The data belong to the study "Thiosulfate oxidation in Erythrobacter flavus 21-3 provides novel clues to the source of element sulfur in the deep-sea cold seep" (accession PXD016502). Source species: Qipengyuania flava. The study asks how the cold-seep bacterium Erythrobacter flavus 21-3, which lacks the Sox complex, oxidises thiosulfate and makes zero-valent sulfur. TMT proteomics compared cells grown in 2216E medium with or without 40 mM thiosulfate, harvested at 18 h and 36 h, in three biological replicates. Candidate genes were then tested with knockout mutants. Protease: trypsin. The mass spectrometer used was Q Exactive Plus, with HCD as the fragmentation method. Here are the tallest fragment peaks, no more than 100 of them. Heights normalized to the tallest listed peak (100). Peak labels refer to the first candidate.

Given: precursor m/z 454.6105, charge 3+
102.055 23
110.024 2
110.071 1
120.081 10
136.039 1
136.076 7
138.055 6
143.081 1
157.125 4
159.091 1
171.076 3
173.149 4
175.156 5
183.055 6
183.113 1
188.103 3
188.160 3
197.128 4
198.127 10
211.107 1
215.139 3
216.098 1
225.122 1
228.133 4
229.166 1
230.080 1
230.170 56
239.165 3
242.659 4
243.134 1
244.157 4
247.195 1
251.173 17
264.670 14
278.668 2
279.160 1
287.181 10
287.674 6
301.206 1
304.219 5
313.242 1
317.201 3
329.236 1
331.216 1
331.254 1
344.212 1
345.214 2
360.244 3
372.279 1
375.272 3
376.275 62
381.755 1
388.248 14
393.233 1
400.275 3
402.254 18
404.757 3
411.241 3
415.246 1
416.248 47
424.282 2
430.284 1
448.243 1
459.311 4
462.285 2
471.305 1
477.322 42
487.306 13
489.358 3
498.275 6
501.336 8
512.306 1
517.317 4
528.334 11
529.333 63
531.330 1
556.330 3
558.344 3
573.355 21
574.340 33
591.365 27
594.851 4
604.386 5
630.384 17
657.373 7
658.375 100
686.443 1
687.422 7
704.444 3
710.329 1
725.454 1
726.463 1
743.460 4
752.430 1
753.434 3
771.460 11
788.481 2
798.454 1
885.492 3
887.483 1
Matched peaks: 376.28 y1, 477.32 y2, 239.17 y2(2+), 591.37 y3, 704.44 y4, 416.25 b1, 529.33 b2, 658.38 b3, 771.46 b4, 459.31 y2-H2O, 573.36 y3-H2O, 574.34 y3-NH3, 287.18 y3-H2O(2+), 287.67 y3-NH3(2+), 686.44 y4-H2O, 687.42 y4-NH3, 344.21 y4-NH3(2+), 501.34 a2, 630.38 a3, 743.46 a4, 188.10 int NT-CO, 215.14 int LE-CO, 216.10 int NT, 225.12 int LE-H2O, 228.13 int LN, 243.13 int LE, 102.06 Imm-E, 159.09 Imm-W, 230.17 tag ion
Call: [TMT6plex]-WLELNTK[TMT6plex] (0.99)
Modifications: a TMT 6/10/11-plex tag on the N-terminus and a TMT 6/10/11-plex tag on K7 | Error: -1.7 ppm | Share of listed intensity explained: 68% | Backbone bonds with an ion: 6 of 6 | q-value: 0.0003 | Protein match: Ferredoxin (D0Y83_02865, A0A222ERF9) | Residues: 66-72 | Precursor neutral mass: 1360.810 Da